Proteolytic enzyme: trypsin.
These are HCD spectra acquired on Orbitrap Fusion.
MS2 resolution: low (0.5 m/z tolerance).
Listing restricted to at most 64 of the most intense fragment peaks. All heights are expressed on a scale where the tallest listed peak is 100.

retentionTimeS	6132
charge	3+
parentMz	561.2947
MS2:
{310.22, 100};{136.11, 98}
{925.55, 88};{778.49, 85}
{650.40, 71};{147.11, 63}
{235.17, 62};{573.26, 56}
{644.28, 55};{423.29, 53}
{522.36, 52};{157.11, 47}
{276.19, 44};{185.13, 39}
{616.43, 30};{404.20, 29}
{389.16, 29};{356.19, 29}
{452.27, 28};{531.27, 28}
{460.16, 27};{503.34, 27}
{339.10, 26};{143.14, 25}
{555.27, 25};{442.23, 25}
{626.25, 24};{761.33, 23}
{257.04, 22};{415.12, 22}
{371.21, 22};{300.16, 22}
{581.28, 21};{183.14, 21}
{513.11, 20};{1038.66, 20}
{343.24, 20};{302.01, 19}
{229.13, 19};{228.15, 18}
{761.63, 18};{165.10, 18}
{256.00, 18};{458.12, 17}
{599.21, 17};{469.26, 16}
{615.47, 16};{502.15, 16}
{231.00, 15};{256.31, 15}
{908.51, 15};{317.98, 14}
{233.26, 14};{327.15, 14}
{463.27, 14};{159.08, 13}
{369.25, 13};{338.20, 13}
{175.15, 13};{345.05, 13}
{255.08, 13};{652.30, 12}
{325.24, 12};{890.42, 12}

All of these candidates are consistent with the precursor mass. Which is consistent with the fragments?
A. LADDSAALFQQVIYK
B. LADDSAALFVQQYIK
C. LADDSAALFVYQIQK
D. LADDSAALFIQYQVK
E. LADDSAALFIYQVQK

LADDSAALFQQVIYK (A).

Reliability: 99%
Fragment annotation: y2 = 310.22 | imm. Y = 136.11 | y7 = 925.55 | y6 = 778.49 | y5 = 650.40 | y1 = 147.11 | b6 = 573.26 | b7 = 644.28 | y3 = 423.29 | y4 = 522.36 | a2 = 157.11 | b2 = 185.13 | b4 = 415.12 | b3 = 300.16 | b11(2+) = 581.28 | y8 = 1038.66 | b5 = 502.15 | y7-NH3 = 908.51 | y7(2+) = 463.27